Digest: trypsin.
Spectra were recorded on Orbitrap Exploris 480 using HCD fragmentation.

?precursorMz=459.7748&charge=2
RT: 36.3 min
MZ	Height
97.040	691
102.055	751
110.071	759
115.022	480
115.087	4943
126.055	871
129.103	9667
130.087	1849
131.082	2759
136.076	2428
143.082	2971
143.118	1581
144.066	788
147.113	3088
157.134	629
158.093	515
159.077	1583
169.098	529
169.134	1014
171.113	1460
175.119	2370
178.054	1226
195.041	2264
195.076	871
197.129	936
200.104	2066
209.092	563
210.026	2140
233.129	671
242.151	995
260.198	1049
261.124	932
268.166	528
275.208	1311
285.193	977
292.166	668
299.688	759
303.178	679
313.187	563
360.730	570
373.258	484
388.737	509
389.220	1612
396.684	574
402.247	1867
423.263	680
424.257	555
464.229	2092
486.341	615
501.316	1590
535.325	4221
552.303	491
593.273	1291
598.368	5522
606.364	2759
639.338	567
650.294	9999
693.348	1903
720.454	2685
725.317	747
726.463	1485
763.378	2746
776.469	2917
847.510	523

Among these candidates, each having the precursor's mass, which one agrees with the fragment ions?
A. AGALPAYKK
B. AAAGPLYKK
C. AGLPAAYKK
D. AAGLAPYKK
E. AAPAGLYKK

Answer: D (AAGLAPYKK).

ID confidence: 99%
Marked peaks: {"115.087": "a2", "129.103": "y1-H2O", "130.087": "y1-NH3", "136.076": "imm Y", "143.082": "b2", "147.113": "y1", "200.104": "b3", "242.151": "internal-AGL", "268.166": "y4^2+", "275.208": "y2", "285.193": "a4", "313.187": "b4", "388.737": "y7^2+", "389.220": "internal-PYK", "424.257": "y8^2+", "535.325": "y4", "606.364": "y5", "776.469": "y7", "847.510": "y8"}